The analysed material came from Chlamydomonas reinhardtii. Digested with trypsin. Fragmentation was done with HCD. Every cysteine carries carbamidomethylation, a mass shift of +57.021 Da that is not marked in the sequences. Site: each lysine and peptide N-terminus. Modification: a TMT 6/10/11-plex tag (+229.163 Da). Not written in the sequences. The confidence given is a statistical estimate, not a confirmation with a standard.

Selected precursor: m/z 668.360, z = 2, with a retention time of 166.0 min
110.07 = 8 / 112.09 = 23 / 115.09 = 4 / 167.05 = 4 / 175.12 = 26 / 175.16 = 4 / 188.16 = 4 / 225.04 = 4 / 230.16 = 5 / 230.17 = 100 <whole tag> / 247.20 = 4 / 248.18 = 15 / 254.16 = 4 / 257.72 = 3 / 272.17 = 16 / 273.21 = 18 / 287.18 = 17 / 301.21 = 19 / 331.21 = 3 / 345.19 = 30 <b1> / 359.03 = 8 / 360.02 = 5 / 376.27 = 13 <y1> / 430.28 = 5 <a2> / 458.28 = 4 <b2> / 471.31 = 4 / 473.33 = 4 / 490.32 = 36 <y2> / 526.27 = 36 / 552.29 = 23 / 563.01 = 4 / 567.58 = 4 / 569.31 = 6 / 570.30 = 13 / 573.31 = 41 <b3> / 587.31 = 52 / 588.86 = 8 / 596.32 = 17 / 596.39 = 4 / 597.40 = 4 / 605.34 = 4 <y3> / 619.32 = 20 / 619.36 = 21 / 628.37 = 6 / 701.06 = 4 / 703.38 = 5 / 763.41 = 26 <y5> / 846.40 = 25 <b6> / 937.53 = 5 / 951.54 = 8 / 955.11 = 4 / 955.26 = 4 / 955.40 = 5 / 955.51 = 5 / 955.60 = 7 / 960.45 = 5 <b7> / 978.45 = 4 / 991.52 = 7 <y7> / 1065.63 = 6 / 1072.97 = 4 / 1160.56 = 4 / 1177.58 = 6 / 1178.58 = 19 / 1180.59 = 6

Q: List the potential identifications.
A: DLDGTDNK
Estimated probability: 0.99

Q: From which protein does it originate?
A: Enolase (ENO, P31683), residues 33 to 40 (shared; other genes: 1).

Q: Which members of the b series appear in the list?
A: b1, b2, b3, b6 and b7.